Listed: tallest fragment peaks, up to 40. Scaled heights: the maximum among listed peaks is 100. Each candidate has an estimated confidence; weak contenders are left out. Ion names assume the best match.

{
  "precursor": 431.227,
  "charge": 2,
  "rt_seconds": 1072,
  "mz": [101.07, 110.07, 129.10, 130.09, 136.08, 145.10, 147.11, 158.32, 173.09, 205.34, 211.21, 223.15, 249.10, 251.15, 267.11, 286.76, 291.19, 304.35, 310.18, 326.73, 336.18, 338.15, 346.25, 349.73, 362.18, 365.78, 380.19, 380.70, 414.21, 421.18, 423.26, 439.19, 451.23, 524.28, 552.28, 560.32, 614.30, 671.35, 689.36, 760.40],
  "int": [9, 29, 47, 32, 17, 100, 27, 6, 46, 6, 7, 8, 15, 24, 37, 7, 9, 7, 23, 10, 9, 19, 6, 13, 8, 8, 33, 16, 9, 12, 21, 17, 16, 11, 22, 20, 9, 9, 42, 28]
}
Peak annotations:
110.07 → H immonium
129.10 → y1-H2O
130.09 → y1-NH3
136.08 → Y immonium
145.10 → a2
147.11 → y1
173.09 → b2
223.15 → int(HL-CO)
249.10 → int(EH-H2O)
251.15 → int(HL)
267.11 → int(EH)
310.18 → y2
336.18 → y5-H2O²⁺
338.15 → int(AEH)
362.18 → int(EHL-H2O)
380.19 → int(EHL)
380.70 → y6²⁺
414.21 → int(HLY)
421.18 → b4-H2O
423.26 → y3
439.19 → b4
451.23 → int(AEHL)
524.28 → a5
552.28 → b5
560.32 → y4
671.35 → y5-H2O
689.36 → y5
760.40 → y6
Assignment: TAEHLYK (confidence 99%)
Calculated monoisotopic mass: 860.4392 Da
Bond coverage: 6 of 6
Protein: Uncharacterized protein (Fjoh_0601, A5FMD1)
Protein positions: 663-669
Observed mass: 860.439 Da

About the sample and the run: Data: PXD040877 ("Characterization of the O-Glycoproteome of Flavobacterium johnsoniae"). Sample origin: Flavobacterium johnsoniae UW101. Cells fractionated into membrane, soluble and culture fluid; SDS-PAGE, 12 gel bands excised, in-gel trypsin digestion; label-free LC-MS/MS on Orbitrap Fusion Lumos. The sample: strain: UW101; extract: SDS-PAGE gel bands, trypsin digest. Enzyme: trypsin. Data were collected on Orbitrap Fusion Lumos.